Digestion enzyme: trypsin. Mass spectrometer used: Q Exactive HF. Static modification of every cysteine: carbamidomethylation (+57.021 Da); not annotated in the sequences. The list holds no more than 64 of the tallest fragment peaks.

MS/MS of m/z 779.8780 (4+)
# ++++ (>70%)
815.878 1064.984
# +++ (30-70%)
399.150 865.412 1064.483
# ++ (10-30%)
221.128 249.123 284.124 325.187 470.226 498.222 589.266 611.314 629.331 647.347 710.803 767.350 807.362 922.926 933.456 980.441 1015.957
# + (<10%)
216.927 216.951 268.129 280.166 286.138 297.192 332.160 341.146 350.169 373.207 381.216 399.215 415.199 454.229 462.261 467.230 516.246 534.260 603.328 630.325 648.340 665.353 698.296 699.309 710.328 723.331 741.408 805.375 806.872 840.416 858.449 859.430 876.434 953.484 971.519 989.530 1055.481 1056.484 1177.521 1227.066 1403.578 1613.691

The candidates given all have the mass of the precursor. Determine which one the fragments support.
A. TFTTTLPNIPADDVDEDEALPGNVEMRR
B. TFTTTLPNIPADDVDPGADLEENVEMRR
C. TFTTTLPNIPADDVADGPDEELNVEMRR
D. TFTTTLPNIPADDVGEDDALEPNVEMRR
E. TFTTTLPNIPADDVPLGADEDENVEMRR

Answer: E, TFTTTLPNIPADDVPLGADEDENVEMRR. b and y ions with a match: 12 for A, 14 for B, 12 for C, 12 for D and 17 for E.

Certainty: very strong, 99%
Identified fragments: y14++ at 815.878, y19++ M+1 at 1064.984, y19++ at 1064.483, internal-PADD at 399.150, y15++ at 865.412, a2 at 221.128, internal-PADDV at 498.222, internal-LPN at 325.187, y12++ at 710.803, y16++ at 922.926, b2 at 249.123, y18++ at 1015.957, y7 at 933.456, y9++ at 589.266, y17++ at 980.441, y13++ at 767.350, y14-NH3++ at 807.362, internal-PAD at 284.124, y9 at 1177.521, internal-PLGAD at 454.229, b6 at 665.353, y12-NH3 at 1403.578, b5-H2O at 534.260, y3 at 462.261, y19-H2O++ at 1055.481, y7++ at 467.230, b3 at 350.169, b3-H2O at 332.160, b9-H2O at 971.519, y14-H2O++ at 806.872, b9 at 989.530